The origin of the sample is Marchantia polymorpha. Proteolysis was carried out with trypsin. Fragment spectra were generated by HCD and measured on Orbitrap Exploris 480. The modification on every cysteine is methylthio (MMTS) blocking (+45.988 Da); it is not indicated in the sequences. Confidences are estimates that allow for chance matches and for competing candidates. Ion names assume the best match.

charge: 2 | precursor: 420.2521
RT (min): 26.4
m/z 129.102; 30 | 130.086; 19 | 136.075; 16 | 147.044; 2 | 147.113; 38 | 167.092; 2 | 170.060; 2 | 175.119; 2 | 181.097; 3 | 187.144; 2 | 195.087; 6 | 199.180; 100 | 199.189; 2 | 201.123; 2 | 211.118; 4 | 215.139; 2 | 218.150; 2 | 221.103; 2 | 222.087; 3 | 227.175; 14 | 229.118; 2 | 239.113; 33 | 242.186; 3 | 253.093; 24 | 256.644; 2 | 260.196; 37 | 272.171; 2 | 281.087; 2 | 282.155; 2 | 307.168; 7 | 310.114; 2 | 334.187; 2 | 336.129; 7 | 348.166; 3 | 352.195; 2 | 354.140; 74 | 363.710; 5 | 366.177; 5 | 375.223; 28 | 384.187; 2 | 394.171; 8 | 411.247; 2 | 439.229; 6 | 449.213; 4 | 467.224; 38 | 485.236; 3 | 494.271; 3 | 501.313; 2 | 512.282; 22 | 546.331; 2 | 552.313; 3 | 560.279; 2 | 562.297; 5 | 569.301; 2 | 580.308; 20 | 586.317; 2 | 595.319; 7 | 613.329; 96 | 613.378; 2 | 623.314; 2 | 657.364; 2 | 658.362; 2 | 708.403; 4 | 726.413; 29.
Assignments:
147.11 y1
260.20 y2
375.22 y3
512.28 y4
256.64 y4^2+
613.33 y5
307.17 y5^2+
726.41 y6
363.71 y6^2+
227.18 b2
580.31 b5
129.10 y1-H2O
130.09 y1-NH3
242.19 y2-H2O
494.27 y4-H2O
595.32 y5-H2O
708.40 y6-H2O
562.30 b5-H2O
199.18 a2
552.31 a5
411.25 precursor-H2O^2+
187.14 internal IT-CO
201.12 internal DL-CO
211.12 internal TH-CO
215.14 internal IT
221.10 internal TH-H2O
229.12 internal DL
239.11 internal TH
253.09 internal HD
334.19 internal ITH-H2O
336.13 internal THD-H2O
352.20 internal ITH
354.14 internal THD
366.18 internal HDL
467.22 internal ITHD
Sequence: LITHDLK
Reliability: 99%
Modifications: none; Share of listed intensity explained: 88%; Bond coverage: 6 of 6; From protein: Uncharacterized protein (AXG93_3384s1030, A0A176WEW8)